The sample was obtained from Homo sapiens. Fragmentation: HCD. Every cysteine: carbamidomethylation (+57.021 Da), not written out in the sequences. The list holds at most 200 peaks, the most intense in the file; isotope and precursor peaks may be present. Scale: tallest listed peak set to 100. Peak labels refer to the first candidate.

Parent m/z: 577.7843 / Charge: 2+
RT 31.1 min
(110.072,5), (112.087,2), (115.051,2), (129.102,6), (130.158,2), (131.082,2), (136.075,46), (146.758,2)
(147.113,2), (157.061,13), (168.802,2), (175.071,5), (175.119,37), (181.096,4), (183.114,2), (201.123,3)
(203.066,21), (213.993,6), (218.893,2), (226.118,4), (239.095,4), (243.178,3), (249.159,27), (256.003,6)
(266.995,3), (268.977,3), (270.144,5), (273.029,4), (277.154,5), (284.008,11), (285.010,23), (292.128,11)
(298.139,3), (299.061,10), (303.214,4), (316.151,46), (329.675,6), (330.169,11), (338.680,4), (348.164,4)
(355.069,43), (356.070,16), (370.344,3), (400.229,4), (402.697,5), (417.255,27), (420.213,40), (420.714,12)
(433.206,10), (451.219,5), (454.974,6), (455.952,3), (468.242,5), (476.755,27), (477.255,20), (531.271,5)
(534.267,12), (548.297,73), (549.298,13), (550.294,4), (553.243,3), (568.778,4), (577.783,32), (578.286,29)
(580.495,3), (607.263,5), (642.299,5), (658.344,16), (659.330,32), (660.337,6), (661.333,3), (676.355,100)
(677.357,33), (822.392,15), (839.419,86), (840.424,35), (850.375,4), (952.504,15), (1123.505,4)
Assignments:
175.119  y(1)
303.214  y(2)
417.255  y(3)
548.297  y(4)
676.355  y(5)
338.680  y(5)(2+)
839.419  y(6)
420.213  y(6)(2+)
952.504  y(7)
476.755  y(7)(2+)
534.267  y(8)(2+)
203.066  b(2)
316.151  b(3)
400.229  y(3)-NH3
531.271  y(4)-NH3
659.330  y(5)-NH3
330.169  y(5)-NH3(2+)
822.392  y(6)-NH3
468.242  y(7)-NH3(2+)
298.139  b(3)-H2O
175.071  a(2)
568.778  precursor-H2O(2+)
577.783  precursor(2+)
249.159  int. LY-CO
277.154  int. LY
292.128  int. YQ
112.087  imm. R-NH3
136.075  imm. Y
420.714  y(6)(2+) isotope
477.255  y(7)(2+) isotope
549.298  y(4) isotope
578.286  precursor(2+) isotope
660.337  y(5)-NH3 isotope
677.357  y(5) isotope
840.424  y(6) isotope
Candidates, best first:
1) SDLYQMNKR (prob. 0.99)
Modifications: none | Theoretical neutral mass: 1153.5550 Da | Explained intensity: 75% | Backbone bonds with an ion: 8 of 8 | Organism: Homo sapiens | Neutral mass: 1153.554 Da